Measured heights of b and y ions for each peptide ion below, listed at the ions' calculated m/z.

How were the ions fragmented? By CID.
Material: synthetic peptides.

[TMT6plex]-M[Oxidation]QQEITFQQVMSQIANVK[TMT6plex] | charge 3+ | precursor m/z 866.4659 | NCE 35
376.276	100	y_1
377.206	21	b_1
475.344	25	y_2
505.264	4	b_2
589.387	54	y_3
633.323	12	b_3
660.424	87	y_4
673.887	8	y_10++
737.916	12	y_11++
762.365	17	b_4
773.508	50	y_5
811.450	12	y_12++
875.449	38	b_5
901.567	12	y_6
976.497	21	b_6
988.599	17	y_7
1047.067	4	y_16++
1119.639	25	y_8
1123.566	25	b_7
1251.624	17	b_8
1379.683	4	b_9
1478.751	8	b_10

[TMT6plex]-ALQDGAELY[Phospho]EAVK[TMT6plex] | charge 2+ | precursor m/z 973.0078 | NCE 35
301.207	6	b_1
376.276	31	y_1
414.291	10	b_2
475.344	7	y_2
542.350	12	b_3
546.381	13	y_3
657.377	100	b_4
675.424	6	y_4
702.336	2	y_10++
714.398	9	b_5
785.435	17	b_6
822.908	3	y_12++
914.478	37	b_7
918.453	18	y_5
1027.562	10	b_8
1031.538	13	y_6
1231.617	6	y_8
1270.592	9	b_9
1288.639	88	y_9
1399.634	7	b_10
1403.666	10	y_10
1470.672	8	b_11
1569.740	16	b_12
1644.808	4	y_12

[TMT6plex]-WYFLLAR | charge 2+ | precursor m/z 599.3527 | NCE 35
175.119	21	y_1
246.156	4	y_2
310.200	2	y_5++
359.240	10	y_3
416.250	30	b_1
472.324	11	y_4
579.313	47	b_2
619.393	22	y_5
726.381	56	b_3
782.456	65	y_6
839.465	100	b_4
952.549	67	b_5
1023.586	57	b_6

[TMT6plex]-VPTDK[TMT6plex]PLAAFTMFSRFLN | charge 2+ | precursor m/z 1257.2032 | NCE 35
642.366	75	b_4
676.421	2	b_9++
783.415	4	y_6
800.479	2	b_11++
865.999	4	b_12++
914.455	4	y_7
936.524	100	y_14++
939.534	2	b_13++
983.050	2	b_14++
999.624	18	b_5
1015.503	7	y_8
1044.561	2	y_16++
1061.100	20	b_15++
1093.088	91	y_17++
1096.677	4	b_6
1134.634	11	b_16++
1162.571	12	y_9
1191.176	66	b_17++
1209.761	14	b_7
1233.609	11	y_10
1280.798	5	b_8
1304.646	4	y_11
1351.835	4	b_9
1417.730	2	y_12
1498.903	16	b_10
1514.782	18	y_13
1599.951	2	b_11
1730.992	2	b_12
1872.040	34	y_14

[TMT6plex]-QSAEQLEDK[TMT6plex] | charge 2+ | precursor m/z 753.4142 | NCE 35
358.229	18	b_1
376.276	72	y_1
431.248	2	y_5++
445.261	13	b_2
491.303	20	y_2
516.298	14	b_3
531.287	2	y_7++
620.345	17	y_3
645.341	32	b_4
733.429	16	y_4
773.399	18	b_5
861.488	15	y_5
886.483	21	b_6
990.531	15	y_6
1015.526	25	b_7
1061.568	15	y_7
1130.553	100	b_8
1148.600	39	y_8

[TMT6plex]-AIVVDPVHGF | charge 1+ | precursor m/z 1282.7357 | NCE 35
414.291	8	b_2
513.360	13	b_3
556.288	6	y_5
612.428	12	b_4
671.315	2	y_6
727.455	100	b_5
770.383	2	y_7
824.508	5	b_6
869.452	3	y_8
923.576	20	b_7
982.536	3	y_9
1060.635	19	b_8
1117.657	12	b_9

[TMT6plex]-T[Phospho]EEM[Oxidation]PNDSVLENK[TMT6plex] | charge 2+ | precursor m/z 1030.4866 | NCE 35
376.276	11	y_1
411.184	9	b_1
459.777	2	y_6++
490.319	20	y_2
540.227	5	b_2
619.361	10	y_3
669.269	27	b_3
696.356	3	y_10++
732.445	21	y_4
760.877	5	y_11++
816.305	42	b_4
831.514	5	y_5
913.358	3	b_5
918.546	100	y_6
1033.573	3	y_7
1142.427	40	b_7
1147.616	2	y_8
1229.459	2	b_8
1244.668	79	y_9
1328.528	7	b_9
1391.704	18	y_10
1441.612	5	b_10
1520.746	7	y_11
1570.655	7	b_11
1649.789	10	y_12
1684.698	5	b_12

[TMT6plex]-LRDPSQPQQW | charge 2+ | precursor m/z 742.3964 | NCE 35
333.156	8	y_2
343.254	3	b_1
463.766	8	b_6++
499.355	7	b_2
512.293	4	b_7++
558.267	40	y_4
576.322	19	b_8++
614.382	94	b_3
640.351	100	b_9++
686.326	2	y_5
711.435	2	b_4
798.467	5	b_5
870.410	48	y_7
926.526	70	b_6
985.437	1	y_8
1023.578	1	b_7
1141.538	4	y_9
1151.637	17	b_8
1279.696	2	b_9

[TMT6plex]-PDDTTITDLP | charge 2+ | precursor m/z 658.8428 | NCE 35
229.155	3	y_2
442.250	6	b_2
445.229	3	y_4
557.277	12	b_3
558.313	22	y_5
759.372	9	b_5
760.409	3	y_7
872.456	31	b_6
973.504	9	b_7
1088.531	100	b_8
1201.615	53	b_9

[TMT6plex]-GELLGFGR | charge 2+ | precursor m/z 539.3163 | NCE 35
175.119	18	y_1
232.140	4	y_2
287.192	10	b_1
379.209	7	y_3
416.234	80	b_2
436.230	32	y_4
529.318	55	b_3
549.314	20	y_5
642.402	80	b_4
662.398	75	y_6
699.424	100	b_5
791.441	14	y_7
846.492	66	b_6
903.514	53	b_7

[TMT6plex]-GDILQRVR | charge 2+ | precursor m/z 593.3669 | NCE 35
175.119	4	y_1
274.187	3	y_2
287.192	2	b_1
392.761	10	y_6++
402.219	43	b_2
430.288	5	y_3
450.275	3	y_7++
456.777	9	b_6++
506.311	15	b_7++
515.303	100	b_3
558.347	5	y_4
628.387	11	b_4
671.431	3	y_5
756.445	5	b_5
784.515	31	y_6
899.542	2	y_7
912.546	4	b_6
1011.615	10	b_7

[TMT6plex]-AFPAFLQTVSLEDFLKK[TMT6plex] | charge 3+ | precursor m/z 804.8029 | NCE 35
301.207	13	b_1
309.231	1	y_3++
376.276	100	y_1
382.765	22	y_4++
440.279	14	y_5++
448.276	22	b_2
504.371	66	y_2
545.328	22	b_3
561.342	10	y_7++
604.858	29	y_8++
616.366	27	b_4
617.455	53	y_3
654.392	12	y_9++
704.916	18	y_10++
763.434	76	b_5
764.523	65	y_4
768.945	32	y_11++
876.518	51	b_6
879.550	35	y_5
934.540	4	y_14++
983.067	47	y_15++
1004.577	28	b_7
1008.593	39	y_6
1019.067	5	b_16++
1056.601	13	y_16++
1105.624	14	b_8
1121.677	32	y_7
1204.693	19	b_9
1208.709	32	y_8
1291.725	8	b_10
1307.777	10	y_9
1404.809	2	b_11
1408.825	6	y_10
1533.851	2	b_12
1536.883	2	y_11
1648.878	6	b_13
1649.968	8	y_12
1797.036	2	y_13